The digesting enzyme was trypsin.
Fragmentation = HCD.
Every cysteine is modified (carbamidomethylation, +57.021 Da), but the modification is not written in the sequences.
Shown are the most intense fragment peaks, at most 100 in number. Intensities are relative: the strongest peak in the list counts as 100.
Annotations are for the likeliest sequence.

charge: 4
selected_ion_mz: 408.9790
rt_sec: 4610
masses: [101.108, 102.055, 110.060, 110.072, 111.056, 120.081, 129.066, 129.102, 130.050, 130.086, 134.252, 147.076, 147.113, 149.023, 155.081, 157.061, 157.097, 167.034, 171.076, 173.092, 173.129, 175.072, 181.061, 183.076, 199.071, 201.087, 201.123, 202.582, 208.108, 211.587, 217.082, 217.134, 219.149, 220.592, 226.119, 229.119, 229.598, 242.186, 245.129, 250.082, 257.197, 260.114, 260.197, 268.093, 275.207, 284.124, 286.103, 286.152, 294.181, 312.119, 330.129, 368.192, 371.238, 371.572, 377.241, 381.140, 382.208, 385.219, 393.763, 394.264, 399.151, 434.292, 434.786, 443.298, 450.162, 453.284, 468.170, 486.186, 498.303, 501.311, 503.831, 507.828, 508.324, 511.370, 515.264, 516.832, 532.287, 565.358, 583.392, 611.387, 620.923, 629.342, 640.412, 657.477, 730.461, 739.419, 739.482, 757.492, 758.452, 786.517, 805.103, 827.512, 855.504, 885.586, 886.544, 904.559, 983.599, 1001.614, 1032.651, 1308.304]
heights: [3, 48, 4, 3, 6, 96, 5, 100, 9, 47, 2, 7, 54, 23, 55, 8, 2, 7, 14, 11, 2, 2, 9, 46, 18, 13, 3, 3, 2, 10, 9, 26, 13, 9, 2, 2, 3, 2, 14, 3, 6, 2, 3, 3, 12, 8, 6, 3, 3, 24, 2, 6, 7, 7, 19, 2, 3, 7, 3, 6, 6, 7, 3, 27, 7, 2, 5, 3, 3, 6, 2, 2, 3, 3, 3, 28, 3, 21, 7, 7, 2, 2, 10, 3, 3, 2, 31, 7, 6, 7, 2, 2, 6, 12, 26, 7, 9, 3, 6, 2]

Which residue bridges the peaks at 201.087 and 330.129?
That is a gap of 129.042, so it matches glutamate (E) (residue mass 129.043).

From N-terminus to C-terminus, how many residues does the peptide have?
Length: 14 residues.

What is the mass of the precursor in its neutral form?
Neutral mass: 1631.887 Da; formula: (m/z − 1.00728) × 4.

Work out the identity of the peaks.
ion	m/z
imm(K)	101.108
a1	102.055
imm(F)	120.081
y1-H2O	129.102
y1-NH3	130.086
internal-SS-CO	147.076
y1	147.113
internal-SS-H2O	157.061
a2	173.092
internal-SS	175.072
b2-H2O	183.076
internal-ES-H2O	199.071
b2	201.087
internal-VE-CO	201.123
internal-ES	217.082
internal-PF-CO	217.134
internal-VE	229.119
internal-LK	242.186
internal-PF	245.129
y2-H2O	257.197
y2	275.207
internal-ER	286.152
b3-H2O	312.119
b3	330.129
y9(3+)	377.241
internal-VER	385.219
y6(2+)	393.763
b4-H2O	399.151
y7-H2O(2+)	434.292
y7-NH3(2+)	434.786
y7(2+)	443.298
b5-H2O	486.186
internal-VERL	498.303
y8-H2O(2+)	507.828
internal-RLLK	511.370
y8(2+)	516.832
internal-FVER	532.287
y9(2+)	565.358
internal-PFVER	629.342
y5	657.477
y6	786.517
y7	885.586
y8	1032.651

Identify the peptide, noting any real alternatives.
EAESSPFVERLLKK 0.99

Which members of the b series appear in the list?
b2 and b3.